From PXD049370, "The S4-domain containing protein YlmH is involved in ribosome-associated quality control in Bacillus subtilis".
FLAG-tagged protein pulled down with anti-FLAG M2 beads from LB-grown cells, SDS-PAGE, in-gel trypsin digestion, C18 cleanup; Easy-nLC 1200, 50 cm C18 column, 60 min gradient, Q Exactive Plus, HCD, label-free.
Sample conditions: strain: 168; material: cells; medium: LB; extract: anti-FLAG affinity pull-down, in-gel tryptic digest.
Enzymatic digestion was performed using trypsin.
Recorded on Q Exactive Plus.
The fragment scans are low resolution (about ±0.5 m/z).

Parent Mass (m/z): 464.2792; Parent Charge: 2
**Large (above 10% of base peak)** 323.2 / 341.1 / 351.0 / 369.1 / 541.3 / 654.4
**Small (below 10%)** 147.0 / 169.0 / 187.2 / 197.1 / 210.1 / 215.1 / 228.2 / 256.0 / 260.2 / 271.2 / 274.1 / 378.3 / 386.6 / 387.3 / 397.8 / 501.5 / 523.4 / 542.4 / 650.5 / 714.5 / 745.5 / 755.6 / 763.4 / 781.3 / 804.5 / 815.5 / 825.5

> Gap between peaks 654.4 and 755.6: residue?
The match is threonine (T): gap 101.2, residue mass 101.0.

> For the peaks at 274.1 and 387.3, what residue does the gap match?
For a gap of 113.2, the match is leucine or isoleucine (L/I), with residue mass 113.1.

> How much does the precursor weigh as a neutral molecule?
Take the m/z, subtract 1.00728, multiply what remains by 2, and you get 926.544 Da.

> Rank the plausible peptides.
DGTIPALLK 0.99

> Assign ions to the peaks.
m/z 256.0: b3-H2O
m/z 271.2: y5++
m/z 274.1: b3
m/z 369.1: b4-H2O
m/z 387.3: b4
m/z 397.8: y8-H2O++
m/z 541.3: y5
m/z 542.4: y5 M+1
m/z 654.4: y6
m/z 755.6: y7
m/z 763.4: b8-H2O
m/z 781.3: b8

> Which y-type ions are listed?
y5, y6 and y7.

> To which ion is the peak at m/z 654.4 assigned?
That's y6 at m/z 654.4, in other words the last 6 residues (IPALLK), charge 1+.

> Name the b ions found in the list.
b3, b4 and b8.

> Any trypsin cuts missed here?
Zero.